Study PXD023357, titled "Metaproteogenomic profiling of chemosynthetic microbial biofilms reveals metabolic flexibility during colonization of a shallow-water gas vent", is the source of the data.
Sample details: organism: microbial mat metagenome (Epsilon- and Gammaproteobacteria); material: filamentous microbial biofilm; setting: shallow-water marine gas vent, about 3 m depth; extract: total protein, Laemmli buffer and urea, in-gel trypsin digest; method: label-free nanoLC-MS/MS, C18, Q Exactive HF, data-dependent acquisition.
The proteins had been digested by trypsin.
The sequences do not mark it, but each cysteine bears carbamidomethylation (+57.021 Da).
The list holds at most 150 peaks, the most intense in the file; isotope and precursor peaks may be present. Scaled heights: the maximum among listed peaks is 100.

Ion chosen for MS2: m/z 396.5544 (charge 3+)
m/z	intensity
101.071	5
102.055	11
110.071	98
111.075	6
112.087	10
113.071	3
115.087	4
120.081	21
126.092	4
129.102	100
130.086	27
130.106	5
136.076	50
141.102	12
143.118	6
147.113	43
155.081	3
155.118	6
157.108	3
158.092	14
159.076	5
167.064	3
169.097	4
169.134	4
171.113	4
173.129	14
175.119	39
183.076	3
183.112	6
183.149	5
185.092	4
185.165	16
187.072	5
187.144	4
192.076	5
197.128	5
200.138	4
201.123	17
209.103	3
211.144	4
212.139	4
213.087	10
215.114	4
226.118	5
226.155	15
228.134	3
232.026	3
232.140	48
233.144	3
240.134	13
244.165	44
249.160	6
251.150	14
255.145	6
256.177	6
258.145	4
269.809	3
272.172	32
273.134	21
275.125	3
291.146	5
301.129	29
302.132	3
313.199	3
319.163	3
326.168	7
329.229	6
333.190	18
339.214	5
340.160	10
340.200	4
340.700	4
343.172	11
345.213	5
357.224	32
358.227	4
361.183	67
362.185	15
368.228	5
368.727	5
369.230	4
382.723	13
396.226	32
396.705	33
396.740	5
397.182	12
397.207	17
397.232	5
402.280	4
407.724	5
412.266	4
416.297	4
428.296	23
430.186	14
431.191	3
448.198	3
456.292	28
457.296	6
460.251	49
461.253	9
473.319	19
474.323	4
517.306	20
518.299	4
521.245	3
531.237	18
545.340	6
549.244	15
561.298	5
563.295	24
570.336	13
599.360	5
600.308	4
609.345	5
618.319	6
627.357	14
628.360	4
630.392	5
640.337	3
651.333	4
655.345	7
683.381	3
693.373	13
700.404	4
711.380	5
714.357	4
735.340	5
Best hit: RVTVNGTVEGR
Confidence: 0.99
PTMs: none; Elemental formula: C48H86N18O17; Calculated monoisotopic mass: 1186.6418 Da; Error: -0.4 ppm; Bonds covered: 9 of 10; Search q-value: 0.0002; Order not fixed by the main ion series: R1-V2
Interpreted peaks: y1 = 175.119 | y2 = 232.140 | y3 = 361.183 | y4 = 460.251 | y5 = 561.298 | y6 = 618.319 | b2 = 256.177 | b3 = 357.224 | b4 = 456.292 | b5 = 570.336 | b6 = 627.357 | y1-H2O = 157.108 | y1-NH3 = 158.092 | y2-NH3 = 215.114 | y3-H2O = 343.172 | y6-H2O = 600.308 | y7-H2O = 714.357 | b2-NH3^2 = 120.081 | b3-H2O = 339.214 | b3-NH3 = 340.200 | b6-H2O = 609.345 | b7-NH3 = 711.380 | a3 = 329.229 | a4 = 428.296 | a6 = 599.360 | internal GTV-H2O = 240.134 | internal GTV = 258.145 | immonium E = 102.055 | immonium R-NH3 = 112.087 | y2+i = 233.144 | b3+i = 358.227 | y3+i = 362.185 | b4+i = 457.296 | y4+i = 461.253 | b6+i = 628.360